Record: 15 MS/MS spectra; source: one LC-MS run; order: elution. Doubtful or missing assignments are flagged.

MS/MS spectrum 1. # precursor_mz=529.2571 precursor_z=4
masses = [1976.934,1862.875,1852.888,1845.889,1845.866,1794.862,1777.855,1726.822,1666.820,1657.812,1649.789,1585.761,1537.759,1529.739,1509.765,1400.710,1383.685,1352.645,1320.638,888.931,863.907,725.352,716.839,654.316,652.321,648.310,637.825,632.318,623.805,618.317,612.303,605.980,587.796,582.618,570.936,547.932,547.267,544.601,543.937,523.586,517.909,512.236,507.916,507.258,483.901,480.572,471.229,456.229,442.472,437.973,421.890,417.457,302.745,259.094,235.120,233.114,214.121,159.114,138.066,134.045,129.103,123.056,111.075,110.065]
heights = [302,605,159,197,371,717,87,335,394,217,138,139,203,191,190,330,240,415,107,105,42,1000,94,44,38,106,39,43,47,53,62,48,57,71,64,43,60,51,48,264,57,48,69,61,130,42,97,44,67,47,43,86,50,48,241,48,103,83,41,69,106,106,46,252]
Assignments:
134.045  y1+
233.114  y2+
235.120  b2+
421.890  b12+++
623.805  b12-NH3++
632.318  b12++
888.931  b16-H2O++
1383.685  b13-NH3+
1400.710  b13+
1509.765  a14+
1537.759  b14+
1649.789  b15-NH3+
1666.820  b15+
1777.855  b16-NH3+
1794.862  b16+
1862.875  y17-NH3+
1976.934  y18+
Top candidate: HPGSSRRGRQGSHHEQSVD, 0.95
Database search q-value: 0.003

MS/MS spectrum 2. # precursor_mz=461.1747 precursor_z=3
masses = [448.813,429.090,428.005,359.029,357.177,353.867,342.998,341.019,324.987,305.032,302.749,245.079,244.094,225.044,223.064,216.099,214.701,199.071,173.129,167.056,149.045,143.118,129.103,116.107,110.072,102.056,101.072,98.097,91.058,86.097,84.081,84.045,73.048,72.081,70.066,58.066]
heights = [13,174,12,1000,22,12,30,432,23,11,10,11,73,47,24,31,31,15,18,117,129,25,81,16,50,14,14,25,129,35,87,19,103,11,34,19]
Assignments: -
Top candidate: unidentified

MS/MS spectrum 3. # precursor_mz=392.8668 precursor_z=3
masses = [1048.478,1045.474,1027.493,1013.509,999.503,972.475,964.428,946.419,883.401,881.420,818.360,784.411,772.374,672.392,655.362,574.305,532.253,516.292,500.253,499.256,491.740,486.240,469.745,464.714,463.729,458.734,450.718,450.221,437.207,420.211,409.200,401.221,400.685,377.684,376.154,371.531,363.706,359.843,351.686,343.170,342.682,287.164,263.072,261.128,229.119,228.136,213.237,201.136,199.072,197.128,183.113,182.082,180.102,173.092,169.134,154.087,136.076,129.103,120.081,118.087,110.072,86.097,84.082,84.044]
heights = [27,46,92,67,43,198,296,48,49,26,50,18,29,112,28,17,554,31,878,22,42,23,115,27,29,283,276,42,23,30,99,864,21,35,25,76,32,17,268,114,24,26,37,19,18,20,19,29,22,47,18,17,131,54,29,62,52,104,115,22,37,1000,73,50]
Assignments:
84.044  imm. E-H2O
86.097  imm. L/I
118.087  y1+
197.128  b2-CH4SO+
228.136  y2-H2O+
229.119  y2-NH3+
261.128  b2+
263.072  internal M[+15.9949]D
371.531  prec-CH4SO+++
376.154  b3+
401.221  y6++
450.221  y7-NH3++
458.734  y7++
500.253  y8-CH4SO++
516.292  y4+
532.253  y8++
655.362  y5-NH3+
672.392  y5+
784.411  y6-NH3+
999.503  y8-CH4SO+
Top candidate: IM[+15.9949]DERNRQV, 0.98
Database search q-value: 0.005

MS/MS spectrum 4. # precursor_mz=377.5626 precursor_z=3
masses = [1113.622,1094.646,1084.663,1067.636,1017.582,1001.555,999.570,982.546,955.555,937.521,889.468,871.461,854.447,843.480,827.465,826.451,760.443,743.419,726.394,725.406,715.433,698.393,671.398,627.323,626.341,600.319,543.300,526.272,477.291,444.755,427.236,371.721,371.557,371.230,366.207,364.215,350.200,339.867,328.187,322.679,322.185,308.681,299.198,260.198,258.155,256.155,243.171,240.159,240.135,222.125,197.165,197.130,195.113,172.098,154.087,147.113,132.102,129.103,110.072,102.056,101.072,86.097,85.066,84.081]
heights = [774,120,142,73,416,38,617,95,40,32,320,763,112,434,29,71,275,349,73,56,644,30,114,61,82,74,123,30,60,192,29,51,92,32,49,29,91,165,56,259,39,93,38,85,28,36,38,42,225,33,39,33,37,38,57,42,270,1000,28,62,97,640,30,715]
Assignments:
84.081  imm. K-NH3
86.097  imm. L/I
101.072  imm. Q
102.056  imm. E
132.102  y1+
243.171  y2-NH3+
260.198  y2+
322.679  b5++
371.230  y3-NH3+
371.557  prec-H2O+++
427.236  b7-H2O++
526.272  b4-NH3+
543.300  b4+
626.341  b5-H2O+
627.323  b5-NH3+
725.406  b6-H2O+
726.394  b6-NH3+
743.419  b6+
854.447  b7-NH3+
982.546  b8-NH3+
999.570  b8+
Top candidate: RRTETVQKL, 0.95
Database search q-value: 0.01

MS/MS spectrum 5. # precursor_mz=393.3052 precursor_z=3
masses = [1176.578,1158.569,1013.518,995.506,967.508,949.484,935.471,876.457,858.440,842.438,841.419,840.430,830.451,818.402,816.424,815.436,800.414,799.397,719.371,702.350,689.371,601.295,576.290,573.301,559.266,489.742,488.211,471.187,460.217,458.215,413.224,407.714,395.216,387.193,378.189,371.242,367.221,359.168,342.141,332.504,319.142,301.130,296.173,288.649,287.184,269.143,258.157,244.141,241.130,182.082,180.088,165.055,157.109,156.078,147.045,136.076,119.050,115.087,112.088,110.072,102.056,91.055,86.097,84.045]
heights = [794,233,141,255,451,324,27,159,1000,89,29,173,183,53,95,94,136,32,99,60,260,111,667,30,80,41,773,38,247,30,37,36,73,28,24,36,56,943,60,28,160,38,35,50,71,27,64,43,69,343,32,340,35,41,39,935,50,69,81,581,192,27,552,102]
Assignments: -
Top candidate: no confident match
Some peaks fit a peptide that may have been co-isolated: RSDELTRHY (3+, m/z 392.86): y1+ 182.082, b2+ 244.141, y2+ 319.142, b3+ 359.168, b4+ 488.211, y4+ 576.290, b5+ 601.295, y5+ 689.371, b7+ 858.440, b8+ 995.506

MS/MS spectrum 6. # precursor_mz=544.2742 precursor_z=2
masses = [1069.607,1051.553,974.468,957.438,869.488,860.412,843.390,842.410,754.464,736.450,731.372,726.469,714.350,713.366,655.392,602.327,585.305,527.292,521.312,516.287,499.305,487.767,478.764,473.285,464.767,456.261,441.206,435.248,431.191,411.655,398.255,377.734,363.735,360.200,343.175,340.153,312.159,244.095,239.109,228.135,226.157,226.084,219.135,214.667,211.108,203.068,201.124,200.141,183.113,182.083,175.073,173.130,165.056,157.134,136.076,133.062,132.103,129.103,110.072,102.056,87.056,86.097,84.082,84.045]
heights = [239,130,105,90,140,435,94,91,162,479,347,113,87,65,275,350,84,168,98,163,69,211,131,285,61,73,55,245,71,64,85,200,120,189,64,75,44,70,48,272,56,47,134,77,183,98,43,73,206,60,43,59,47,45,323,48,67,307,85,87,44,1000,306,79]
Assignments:
84.045  imm. E-H2O
86.097  imm. L/I
87.056  imm. N
102.056  imm. E
133.062  y1+
200.141  a2+
211.108  b2-NH3+
226.084  internal NE-H2O
228.135  b2+
244.095  internal NE
340.153  b3-NH3+
343.175  y3-NH3+
360.200  y3+
456.261  y4-NH3+
473.285  y4+
585.305  y5-NH3+
602.327  y5+
713.366  y6-H2O+
714.350  y6-NH3+
731.372  y6+
842.410  y7-H2O+
843.390  y7-NH3+
860.412  y7+
957.438  y8-NH3+
974.468  y8+
Top candidate: LNEEEIRAN, 0.99
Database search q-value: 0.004
Another precursor seems to contribute: RIQEKVDSI (2+, m/z 544.31): y1+ 132.103, y2+ 219.135, b3+ 398.255, b4+ 527.292, b5+ 655.392, b6+ 754.464, b7+ 869.488

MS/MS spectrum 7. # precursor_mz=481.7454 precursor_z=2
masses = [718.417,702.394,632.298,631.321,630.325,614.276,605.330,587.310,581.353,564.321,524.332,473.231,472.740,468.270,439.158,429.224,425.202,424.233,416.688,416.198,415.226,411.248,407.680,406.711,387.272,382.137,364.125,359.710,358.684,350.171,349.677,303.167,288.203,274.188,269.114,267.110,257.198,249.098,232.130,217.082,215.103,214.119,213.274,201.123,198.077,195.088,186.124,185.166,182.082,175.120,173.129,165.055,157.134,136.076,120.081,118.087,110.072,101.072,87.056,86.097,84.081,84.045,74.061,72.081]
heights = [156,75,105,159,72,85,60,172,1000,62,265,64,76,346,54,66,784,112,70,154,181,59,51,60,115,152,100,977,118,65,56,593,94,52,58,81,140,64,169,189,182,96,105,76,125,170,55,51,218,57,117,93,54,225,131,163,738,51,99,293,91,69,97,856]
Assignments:
72.081  imm. V
84.045  imm. E-H2O
86.097  imm. L/I
110.072  imm. H
195.088  internal HG
217.082  a2+
249.098  internal EH-H2O
267.110  internal EH
288.203  y2+
359.710  y6++
364.125  b3-H2O+
382.137  b3+
387.272  y3+
407.680  b7-NH3++
415.226  y7-H2O++
416.198  b7++
424.233  y7++
439.158  b4+
472.740  prec-H2O++
473.231  prec-NH3++
524.332  y4+
564.321  y5-NH3+
581.353  y5+
718.417  y6+
Top candidate: DEHGHVRI, 0.99
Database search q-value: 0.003

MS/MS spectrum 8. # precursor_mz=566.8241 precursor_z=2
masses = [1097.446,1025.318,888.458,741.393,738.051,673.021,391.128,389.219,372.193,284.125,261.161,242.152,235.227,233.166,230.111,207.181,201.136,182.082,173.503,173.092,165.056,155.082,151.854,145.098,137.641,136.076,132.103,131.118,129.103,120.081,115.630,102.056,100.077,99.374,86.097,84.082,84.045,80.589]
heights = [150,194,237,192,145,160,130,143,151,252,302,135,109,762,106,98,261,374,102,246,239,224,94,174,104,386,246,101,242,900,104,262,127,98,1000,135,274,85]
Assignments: -
Top candidate: no reliable match

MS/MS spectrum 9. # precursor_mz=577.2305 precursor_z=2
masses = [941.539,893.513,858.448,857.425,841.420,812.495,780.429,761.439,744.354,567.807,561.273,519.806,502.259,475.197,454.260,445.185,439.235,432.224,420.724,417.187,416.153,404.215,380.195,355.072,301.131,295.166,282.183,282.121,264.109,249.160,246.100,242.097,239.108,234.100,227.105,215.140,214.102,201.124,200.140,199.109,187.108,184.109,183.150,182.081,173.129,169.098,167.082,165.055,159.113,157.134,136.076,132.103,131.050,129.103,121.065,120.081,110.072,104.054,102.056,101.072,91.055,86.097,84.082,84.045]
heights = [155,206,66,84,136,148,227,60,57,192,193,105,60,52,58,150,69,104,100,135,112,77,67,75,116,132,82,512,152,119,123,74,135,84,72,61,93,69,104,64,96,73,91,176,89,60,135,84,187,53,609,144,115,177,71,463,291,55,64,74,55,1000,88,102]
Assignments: -
Top candidate: none found

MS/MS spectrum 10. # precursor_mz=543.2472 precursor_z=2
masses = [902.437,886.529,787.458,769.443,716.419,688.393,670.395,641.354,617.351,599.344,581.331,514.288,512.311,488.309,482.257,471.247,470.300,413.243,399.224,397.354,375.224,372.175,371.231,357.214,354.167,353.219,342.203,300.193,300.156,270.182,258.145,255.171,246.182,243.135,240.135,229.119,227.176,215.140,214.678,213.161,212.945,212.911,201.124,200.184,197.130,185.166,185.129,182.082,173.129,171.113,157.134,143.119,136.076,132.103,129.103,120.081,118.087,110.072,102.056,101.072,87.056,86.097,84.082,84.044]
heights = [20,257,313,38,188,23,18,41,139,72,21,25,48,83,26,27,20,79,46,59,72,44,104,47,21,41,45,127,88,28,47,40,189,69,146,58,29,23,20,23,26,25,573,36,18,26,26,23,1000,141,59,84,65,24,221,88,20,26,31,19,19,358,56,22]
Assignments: -
Top candidate: none found
Some peaks fit a peptide that may have been co-isolated: SLVAVELEKV (2+, m/z 543.83): y1+ 118.087, b2+ 201.124, y2+ 246.182, b3+ 300.193, b4+ 371.231, y3+ 375.224, b5+ 470.300, y4+ 488.309, b6+ 599.344, y5+ 617.351, y6+ 716.419, y7+ 787.458, y8+ 886.529

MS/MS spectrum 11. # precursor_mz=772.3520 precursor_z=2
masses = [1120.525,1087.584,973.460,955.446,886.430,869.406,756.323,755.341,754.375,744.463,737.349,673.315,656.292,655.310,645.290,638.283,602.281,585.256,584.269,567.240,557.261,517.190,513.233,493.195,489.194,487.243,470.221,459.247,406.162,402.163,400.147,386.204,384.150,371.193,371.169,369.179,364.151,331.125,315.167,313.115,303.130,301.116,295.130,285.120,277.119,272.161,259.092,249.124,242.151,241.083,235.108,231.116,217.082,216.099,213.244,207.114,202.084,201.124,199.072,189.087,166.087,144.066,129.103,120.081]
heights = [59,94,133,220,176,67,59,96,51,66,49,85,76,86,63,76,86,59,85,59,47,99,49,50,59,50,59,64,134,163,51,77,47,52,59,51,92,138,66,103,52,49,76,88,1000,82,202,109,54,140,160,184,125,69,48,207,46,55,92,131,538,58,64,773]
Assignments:
120.081  imm. F
166.087  y1+
189.087  a2+
199.072  b2-H2O+
201.124  internal LS
207.114  internal SF-CO
216.099  internal TN
217.082  b2+
235.108  internal SF
241.083  internal EE-H2O
242.151  internal QL
259.092  internal EE
277.119  y2-H2O+
295.130  y2+
301.116  internal NAD
303.130  a3+
313.115  b3-H2O+
315.167  internal ADK
331.125  b3+
364.151  internal SFE
384.150  b4-H2O+
402.163  b4+
406.162  y3-H2O+
489.194  a5+
493.195  internal SFEE
517.190  b5+
645.290  b6+
655.310  y11-H2O++
755.341  b7-H2O+
756.323  b7-NH3+
869.406  b8-NH3+
886.430  b8+
955.446  b9-H2O+
973.460  b9+
1120.525  b10+
Top candidate: DTNADKQLSFEEF, 0.99
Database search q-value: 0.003

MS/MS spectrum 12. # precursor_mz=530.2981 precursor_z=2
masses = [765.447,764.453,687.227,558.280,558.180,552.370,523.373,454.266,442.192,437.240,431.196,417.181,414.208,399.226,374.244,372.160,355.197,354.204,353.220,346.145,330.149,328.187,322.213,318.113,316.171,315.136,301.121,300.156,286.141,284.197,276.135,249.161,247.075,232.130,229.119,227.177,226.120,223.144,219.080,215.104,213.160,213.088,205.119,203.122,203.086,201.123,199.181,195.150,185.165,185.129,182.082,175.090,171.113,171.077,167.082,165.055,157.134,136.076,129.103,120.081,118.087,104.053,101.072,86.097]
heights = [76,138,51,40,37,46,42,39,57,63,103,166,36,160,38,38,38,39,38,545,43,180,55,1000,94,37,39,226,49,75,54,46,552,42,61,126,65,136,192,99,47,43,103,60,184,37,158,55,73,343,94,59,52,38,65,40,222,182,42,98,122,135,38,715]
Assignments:
86.097  imm. L/I
101.072  imm. Q
118.087  y1+
120.081  imm. F
199.181  a2+
215.104  y2-NH3+
227.177  b2+
232.130  y2+
374.244  b3+
558.280  y5+
Top candidate: ILFQPQTNV, 0.70

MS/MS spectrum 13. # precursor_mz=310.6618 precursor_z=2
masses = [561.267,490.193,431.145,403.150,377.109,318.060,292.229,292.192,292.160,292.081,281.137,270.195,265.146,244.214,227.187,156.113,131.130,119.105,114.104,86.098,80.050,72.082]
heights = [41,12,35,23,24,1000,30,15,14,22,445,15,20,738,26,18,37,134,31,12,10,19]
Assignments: -
Top candidate: unassigned

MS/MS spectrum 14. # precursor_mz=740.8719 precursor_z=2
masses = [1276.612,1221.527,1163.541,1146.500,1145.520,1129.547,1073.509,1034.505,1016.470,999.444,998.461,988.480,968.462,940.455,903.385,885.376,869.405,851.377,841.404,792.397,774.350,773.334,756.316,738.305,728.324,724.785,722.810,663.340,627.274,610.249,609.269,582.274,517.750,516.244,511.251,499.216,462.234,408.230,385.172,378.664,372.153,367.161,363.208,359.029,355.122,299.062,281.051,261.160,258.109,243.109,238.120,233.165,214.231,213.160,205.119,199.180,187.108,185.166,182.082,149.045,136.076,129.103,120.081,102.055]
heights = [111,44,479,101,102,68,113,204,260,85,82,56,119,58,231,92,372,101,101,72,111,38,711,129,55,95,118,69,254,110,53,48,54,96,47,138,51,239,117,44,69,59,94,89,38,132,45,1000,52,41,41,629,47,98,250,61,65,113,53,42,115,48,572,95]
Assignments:
102.055  imm. E
120.081  imm. F
185.166  internal LV-CO
187.108  y2-H2O+
205.119  y2+
213.160  internal LV
233.165  a2+
243.109  internal NQ
258.109  internal QE
261.160  b2+
372.153  internal ENQ
385.172  internal PGTE
408.230  b3+
499.216  internal PGTEN
627.274  internal PGTENQ
792.397  b7+
1034.505  b9+
1073.509  y10+
1145.520  b10-H2O+
1146.500  b10-NH3+
1163.541  b10+
1276.612  b11+
Top candidate: FLFPGTENQELVS, 0.98
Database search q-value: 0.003

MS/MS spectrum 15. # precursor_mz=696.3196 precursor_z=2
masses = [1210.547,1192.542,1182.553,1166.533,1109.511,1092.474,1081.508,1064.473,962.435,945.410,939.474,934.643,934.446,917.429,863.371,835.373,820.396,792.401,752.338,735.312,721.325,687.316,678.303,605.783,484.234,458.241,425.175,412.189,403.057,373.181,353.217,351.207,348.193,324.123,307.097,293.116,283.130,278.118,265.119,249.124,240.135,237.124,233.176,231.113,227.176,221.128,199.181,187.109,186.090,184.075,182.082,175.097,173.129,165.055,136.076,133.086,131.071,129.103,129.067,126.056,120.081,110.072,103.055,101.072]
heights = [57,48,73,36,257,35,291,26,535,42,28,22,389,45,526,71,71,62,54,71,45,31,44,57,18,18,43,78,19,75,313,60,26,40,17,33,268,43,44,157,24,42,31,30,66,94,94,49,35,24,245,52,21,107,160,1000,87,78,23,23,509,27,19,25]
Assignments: -
Top candidate: unidentified

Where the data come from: The material is from Homo sapiens. Conditions of this sample: extract: MHC class I immunoprecipitated peptides. The peptides under study were measured in the absence of a protease digestion step. The data come from orbitrap.